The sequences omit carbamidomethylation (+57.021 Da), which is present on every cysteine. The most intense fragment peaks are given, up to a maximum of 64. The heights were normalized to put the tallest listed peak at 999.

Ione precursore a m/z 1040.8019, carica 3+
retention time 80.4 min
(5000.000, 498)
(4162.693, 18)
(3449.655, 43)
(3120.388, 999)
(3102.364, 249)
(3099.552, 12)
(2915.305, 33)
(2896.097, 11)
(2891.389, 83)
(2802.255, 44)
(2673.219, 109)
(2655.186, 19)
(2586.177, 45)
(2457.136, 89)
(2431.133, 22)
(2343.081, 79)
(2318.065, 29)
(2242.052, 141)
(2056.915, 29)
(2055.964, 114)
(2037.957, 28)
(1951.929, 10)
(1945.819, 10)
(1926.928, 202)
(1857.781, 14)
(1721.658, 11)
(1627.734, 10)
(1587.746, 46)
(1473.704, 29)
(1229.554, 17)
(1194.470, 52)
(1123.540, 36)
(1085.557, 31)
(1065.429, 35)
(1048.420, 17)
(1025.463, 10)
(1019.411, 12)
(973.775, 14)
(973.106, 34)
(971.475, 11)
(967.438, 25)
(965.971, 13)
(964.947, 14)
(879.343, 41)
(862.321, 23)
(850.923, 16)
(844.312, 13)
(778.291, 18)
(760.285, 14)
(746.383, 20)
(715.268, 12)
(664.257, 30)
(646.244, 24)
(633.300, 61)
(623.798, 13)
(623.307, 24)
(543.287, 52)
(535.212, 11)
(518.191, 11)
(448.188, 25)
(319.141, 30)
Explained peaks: 633.30 (y5), 746.38 (y6 +I), 1085.56 (y9 +PEL), 543.29 (y9^2+), 623.31 (y10^2+ +C), 1473.70 (y12 +LD), 1587.75 (y13 +N), 850.92 (y14^2+ +I), 1926.93 (y16 +PE), 2055.96 (y17 +E), 2242.05 (y18 +W), 2343.08 (y19 +T), 2457.14 (y20 +N), 2586.18 (y21 +E), 2673.22 (y22 +S), 2802.26 (y23 +E), 319.14 (b3 +GFN), 448.19 (b4 +E), 535.21 (b5 +S), 664.26 (b6 +E), 778.29 (b7 +N), 879.34 (b8 +T), 1065.43 (b9 +W), 1194.47 (b10 +E), 971.48 (y8-NH3), 2037.96 (y17-H2O), 2655.19 (y22-H2O), 518.19 (b5-NH3), 646.24 (b6-H2O), 760.29 (b7-H2O), 862.32 (b8-NH3), 1857.78 (b16-H2O), 3120.39 (precursor)
Interpretation: GFNESENTWEPEINLDCPELIADYHK (prob. 0.99)
Elemental formula: C137H198N34O48S
Monoisotopic mass: 3119.3818 Da
Precursor mass error: +0.6 ppm
Explained intensity: 66%
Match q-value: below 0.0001

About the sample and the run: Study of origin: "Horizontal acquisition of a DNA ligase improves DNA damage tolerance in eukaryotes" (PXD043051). Derived from Adineta vaga. Digestion enzyme: trypsin. For these measurements the instrument was timsTOF Pro.